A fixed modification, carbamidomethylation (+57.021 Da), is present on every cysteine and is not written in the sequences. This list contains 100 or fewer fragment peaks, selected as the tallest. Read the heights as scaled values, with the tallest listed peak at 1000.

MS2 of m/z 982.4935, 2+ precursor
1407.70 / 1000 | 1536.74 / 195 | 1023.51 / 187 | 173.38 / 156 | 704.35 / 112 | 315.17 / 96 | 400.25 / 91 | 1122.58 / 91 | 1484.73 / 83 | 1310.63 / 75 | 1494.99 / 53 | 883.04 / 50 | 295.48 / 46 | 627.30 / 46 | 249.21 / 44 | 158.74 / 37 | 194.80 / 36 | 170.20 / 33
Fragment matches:
ion	m/z
y9+	1023.51
y10+ +V	1122.58
y11++ +M	627.30
y12+ +G	1310.63
y13+ +P	1407.70
y13++	704.35
y14+ +E	1536.74
b3+ +VTN	315.17
Best hit: VTNIEPGMVGDTEFSLVR (0.90)
Mods: none | Error: +0.2 ppm | Backbone bonds with an ion: 7 of 17 | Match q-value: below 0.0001 | Protein: NADP-dependent 3-hydroxy acid dehydrogenase YdfG (ydfG, A0A0D8FRX9) | Protein positions: 169-186 | Protein's organism: Ferrimicrobium acidiphilum | Observed mass: 1962.972 Da | Stretches of unproven order: V1-N3, G10-R18

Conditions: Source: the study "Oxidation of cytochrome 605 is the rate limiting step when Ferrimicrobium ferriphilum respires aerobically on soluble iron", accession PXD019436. The origin of the sample is Ferrimicrobium acidiphilum DSM 19497. Peptides were generated by digestion with trypsin. Setup: Orbitrap Fusion, HCD.